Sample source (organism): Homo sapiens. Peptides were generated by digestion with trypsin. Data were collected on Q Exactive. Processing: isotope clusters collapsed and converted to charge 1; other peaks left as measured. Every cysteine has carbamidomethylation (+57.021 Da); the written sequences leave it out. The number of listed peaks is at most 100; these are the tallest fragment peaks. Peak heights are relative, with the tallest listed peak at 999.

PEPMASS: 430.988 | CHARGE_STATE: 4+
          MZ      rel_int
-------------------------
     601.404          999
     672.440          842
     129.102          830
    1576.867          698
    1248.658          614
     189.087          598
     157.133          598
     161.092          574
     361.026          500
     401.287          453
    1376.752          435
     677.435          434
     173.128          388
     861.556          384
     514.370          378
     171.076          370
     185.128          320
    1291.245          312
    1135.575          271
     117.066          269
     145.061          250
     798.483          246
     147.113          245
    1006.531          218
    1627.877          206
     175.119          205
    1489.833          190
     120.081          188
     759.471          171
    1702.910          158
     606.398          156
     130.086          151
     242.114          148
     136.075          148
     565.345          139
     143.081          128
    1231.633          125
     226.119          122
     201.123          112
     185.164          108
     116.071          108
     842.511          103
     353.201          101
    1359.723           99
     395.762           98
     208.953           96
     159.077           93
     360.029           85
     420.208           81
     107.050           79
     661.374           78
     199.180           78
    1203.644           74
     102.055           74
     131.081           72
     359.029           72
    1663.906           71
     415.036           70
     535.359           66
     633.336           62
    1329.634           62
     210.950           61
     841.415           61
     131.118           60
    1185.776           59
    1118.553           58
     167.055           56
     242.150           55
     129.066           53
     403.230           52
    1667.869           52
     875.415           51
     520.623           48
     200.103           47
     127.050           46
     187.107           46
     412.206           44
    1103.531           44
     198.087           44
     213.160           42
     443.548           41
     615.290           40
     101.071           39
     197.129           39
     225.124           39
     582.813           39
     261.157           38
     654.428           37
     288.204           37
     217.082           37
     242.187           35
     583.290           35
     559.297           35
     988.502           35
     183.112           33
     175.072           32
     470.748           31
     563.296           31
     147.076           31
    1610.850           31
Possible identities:
#1 GSSLKIEERAEFLNK [99%]
Theoretical neutral mass: 1719.9155 Da | Explained intensity: 29% | Bond coverage: 9 of 14 | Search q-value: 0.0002 | From protein: Caldesmon (CALD1, Q05682) | Position in protein: 641-655 | Taxon: Homo sapiens | Measured neutral mass: 1719.923 Da | Order not shown by the fragments: E8-L13
Annotated peaks:
129.102  y1-18
1576.867  y13
1248.658  y10
1376.752  y11
1135.575  y9
117.066  a2
145.061  b2
147.113  y1
1006.531  y8
1489.833  y12
120.081  imm F
130.086  y1-17
1231.633  y10-17
1359.723  y11-17
102.055  imm E
131.081  y2^2
1663.906  y14
1118.553  y9-17
127.050  b2-18
261.157  y2